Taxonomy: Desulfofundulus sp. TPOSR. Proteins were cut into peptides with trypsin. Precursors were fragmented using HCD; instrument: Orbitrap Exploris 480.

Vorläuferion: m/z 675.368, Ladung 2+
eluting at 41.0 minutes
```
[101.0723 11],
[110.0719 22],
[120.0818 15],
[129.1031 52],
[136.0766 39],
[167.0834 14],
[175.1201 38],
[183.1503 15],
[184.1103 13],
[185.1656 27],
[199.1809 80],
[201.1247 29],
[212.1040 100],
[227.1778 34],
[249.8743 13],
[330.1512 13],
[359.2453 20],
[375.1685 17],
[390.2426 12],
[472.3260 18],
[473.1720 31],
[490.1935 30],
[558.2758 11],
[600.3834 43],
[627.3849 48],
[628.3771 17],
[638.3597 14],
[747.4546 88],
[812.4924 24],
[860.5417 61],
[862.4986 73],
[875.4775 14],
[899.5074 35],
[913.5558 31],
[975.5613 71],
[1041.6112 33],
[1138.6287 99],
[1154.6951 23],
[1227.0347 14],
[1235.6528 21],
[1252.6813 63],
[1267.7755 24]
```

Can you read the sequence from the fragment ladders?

Neutral mass 1348.721 Da (precursor m/z 675.368, 2+).

Beginning at water plus a proton (19.018), read the y ions from the C-terminus:
y1 175.1201: +156.1023 = R
y3 359.2453: +184.1252 = tentatively A + L/I, order unknown
y4 472.3260: +113.0807 = L/I
y5 600.3834: +128.0574 = Q
y6 747.4546: +147.0712 = F
y7 860.5417: +113.0871 = L/I
y8 975.5613: +115.0196 = D
y9 1138.6287: +163.0674 = Y
y10 1252.6813: +114.0526 = N
From the end of the y ladder to the whole peptide (MH+): 97.05 = P

b series read N-terminus first; origin at a proton (1.007):
b2 212.1040: +211.0967 = tentatively N + P, order unknown
b3 375.1685: +163.0645 = Y
b4 490.1935: +115.0250 = D

Reading, N- to C-terminus: PNYDLFQL{184.1252}R (unresolved stretches are given as masses). L = Leu or Ile.

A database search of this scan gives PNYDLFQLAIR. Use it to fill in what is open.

The gap of 184.1252 is AI, calculated 184.121.
The whole peptide comes to 1348.714 Da, against 1348.721 measured.

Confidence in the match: 0.99
Interpreted peaks: 101.0723 Q immonium; 120.0818 F immonium; 136.0766 Y immonium; 175.1201 y1; 184.1103 a2; 212.1040 b2; 359.2453 y3; 375.1685 b3; 472.3260 y4; 473.1720 b4-NH3; 490.1935 b4; 600.3834 y5; 747.4546 y6; 860.5417 y7; 975.5613 y8; 1138.6287 y9; 1235.6528 y10-NH3; 1252.6813 y10